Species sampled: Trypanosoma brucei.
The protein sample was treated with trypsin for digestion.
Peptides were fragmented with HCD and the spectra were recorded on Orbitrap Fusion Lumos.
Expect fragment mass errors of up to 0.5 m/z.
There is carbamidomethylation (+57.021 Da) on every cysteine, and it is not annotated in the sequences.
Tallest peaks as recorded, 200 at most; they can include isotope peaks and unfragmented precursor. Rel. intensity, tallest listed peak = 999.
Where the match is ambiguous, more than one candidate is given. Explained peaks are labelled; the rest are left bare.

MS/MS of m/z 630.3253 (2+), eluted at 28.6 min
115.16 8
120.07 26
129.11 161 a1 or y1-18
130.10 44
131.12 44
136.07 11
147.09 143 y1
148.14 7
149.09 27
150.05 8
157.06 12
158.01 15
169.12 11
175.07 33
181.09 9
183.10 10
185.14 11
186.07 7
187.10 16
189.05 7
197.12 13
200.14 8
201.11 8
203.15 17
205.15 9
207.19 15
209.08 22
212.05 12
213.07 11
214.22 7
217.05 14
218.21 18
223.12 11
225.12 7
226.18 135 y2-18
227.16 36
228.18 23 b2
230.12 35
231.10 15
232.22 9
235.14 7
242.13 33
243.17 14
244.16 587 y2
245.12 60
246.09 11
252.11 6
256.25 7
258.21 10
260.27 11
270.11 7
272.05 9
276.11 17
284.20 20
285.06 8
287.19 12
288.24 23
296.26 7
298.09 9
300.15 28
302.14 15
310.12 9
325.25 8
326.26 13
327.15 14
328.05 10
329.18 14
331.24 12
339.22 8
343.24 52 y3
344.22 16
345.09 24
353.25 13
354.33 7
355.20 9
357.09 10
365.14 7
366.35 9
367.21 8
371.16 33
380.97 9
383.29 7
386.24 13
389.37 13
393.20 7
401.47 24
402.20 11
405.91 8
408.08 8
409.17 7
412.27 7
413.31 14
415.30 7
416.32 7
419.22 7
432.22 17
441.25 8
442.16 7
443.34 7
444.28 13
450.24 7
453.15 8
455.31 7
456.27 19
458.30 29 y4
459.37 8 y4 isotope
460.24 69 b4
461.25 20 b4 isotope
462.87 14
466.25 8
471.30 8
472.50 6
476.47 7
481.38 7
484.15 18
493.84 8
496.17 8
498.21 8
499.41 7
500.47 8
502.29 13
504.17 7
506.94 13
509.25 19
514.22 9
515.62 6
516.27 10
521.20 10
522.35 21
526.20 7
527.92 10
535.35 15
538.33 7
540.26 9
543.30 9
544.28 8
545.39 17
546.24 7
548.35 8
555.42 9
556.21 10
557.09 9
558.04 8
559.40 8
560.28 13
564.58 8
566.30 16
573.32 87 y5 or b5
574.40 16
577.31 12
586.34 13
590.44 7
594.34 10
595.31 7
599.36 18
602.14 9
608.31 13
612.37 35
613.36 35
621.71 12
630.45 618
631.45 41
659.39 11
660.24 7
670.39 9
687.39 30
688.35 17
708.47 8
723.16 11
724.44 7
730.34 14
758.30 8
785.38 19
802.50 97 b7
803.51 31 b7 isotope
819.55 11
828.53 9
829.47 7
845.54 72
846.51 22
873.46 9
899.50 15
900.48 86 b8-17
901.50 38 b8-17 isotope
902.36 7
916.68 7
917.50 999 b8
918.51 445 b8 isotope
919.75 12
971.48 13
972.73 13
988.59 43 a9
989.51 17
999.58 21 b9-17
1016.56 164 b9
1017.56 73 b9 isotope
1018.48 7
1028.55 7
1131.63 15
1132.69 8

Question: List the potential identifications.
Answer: {"RATMINDDVPK": "near certain, 98%"}

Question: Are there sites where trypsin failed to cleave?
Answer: Count: 1. Location: after R1.